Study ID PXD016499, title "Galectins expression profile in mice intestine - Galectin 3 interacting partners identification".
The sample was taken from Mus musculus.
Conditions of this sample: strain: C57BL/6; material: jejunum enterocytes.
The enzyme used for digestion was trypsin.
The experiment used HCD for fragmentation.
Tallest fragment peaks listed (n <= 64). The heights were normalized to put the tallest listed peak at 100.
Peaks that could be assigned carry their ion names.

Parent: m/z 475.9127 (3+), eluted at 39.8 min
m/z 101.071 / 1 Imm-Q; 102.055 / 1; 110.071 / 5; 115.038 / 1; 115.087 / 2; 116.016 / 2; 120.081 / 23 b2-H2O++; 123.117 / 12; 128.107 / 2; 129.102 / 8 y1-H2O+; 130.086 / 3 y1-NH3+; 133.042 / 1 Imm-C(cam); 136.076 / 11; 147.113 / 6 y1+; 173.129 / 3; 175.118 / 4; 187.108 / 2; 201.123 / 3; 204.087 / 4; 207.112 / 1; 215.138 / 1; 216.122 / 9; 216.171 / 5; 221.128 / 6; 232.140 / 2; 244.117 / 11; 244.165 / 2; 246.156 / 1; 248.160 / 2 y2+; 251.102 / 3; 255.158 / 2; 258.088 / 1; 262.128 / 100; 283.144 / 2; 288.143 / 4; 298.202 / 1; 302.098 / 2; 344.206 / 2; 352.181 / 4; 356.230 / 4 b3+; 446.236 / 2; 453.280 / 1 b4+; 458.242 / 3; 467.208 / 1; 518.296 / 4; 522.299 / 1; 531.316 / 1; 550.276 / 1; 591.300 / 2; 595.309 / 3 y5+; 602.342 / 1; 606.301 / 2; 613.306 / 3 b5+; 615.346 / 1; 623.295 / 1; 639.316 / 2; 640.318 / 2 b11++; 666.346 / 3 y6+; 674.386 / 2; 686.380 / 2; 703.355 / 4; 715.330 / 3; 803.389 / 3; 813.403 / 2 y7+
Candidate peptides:
1) KQVPC[Carbamidomethyl]FASM[Oxidation]LTK (0.99)
Mods: carbamidomethylation on C5 and oxidation on M9
Formula: C62H104N16O18S2
Calculated monoisotopic mass: 1424.7156 Da
Mass error: +0.5 ppm
Share of listed intensity explained: 20%
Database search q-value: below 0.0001
Measured neutral mass: 1424.716 Da